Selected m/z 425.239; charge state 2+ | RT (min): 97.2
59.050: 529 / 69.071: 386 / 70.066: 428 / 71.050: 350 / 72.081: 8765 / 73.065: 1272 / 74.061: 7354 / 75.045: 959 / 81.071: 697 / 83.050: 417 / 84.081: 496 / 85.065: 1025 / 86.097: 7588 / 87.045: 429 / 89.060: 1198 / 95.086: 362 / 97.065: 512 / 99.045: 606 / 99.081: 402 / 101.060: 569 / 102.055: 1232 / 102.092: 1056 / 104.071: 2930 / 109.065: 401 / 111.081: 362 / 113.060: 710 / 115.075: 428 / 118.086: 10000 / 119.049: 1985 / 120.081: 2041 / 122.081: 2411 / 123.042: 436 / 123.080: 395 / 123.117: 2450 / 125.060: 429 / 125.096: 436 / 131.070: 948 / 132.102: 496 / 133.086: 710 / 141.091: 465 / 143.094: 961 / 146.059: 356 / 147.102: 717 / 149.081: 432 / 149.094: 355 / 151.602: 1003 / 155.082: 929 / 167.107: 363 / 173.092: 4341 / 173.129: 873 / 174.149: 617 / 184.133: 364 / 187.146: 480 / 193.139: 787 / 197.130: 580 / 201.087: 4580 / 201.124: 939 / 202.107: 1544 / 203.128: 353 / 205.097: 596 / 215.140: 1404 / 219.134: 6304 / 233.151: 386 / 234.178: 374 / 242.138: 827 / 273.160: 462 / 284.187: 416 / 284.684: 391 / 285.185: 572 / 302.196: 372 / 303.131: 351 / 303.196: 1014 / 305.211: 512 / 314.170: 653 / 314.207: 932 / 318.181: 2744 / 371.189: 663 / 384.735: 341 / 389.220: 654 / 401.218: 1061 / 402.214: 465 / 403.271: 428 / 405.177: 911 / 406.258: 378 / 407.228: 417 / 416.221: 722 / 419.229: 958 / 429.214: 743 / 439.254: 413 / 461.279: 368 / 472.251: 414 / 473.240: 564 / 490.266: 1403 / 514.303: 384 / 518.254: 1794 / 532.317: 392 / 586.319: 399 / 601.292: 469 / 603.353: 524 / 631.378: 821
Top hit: AEIGFLTV [99%]
Modifications: none
Cleavages seen: 6 of 7
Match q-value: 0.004
Fragment ions:
118.086	y1
219.134	y2
201.087	b2
314.170	b3
371.189	b4
518.254	b5
201.124	y2-H2O
314.207	y3-H2O
461.279	y4-H2O
631.378	y6-H2O
173.092	a2
490.266	a5
197.130	internal-LT-H2O
205.097	internal-GF
215.140	internal-LT
318.181	internal-IGF
419.229	internal-GFLT
72.081	imm(V)
74.061	imm(T)
86.097	imm(L/I)
102.055	imm(E)
120.081	imm(F)

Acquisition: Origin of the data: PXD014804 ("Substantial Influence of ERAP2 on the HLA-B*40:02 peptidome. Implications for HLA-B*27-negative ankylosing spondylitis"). Biological source: Homo sapiens. Conditions of this sample: strain: HMy2.C1R transfected with HLA-B*40:02; material: B lymphoblastoid cells; extract: HLA class I-bound peptides (W6/32 immunoaffinity, acid elution). Proteolytic digestion was not part of the sample preparation. Fragment spectra were generated by HCD and measured on Q Exactive.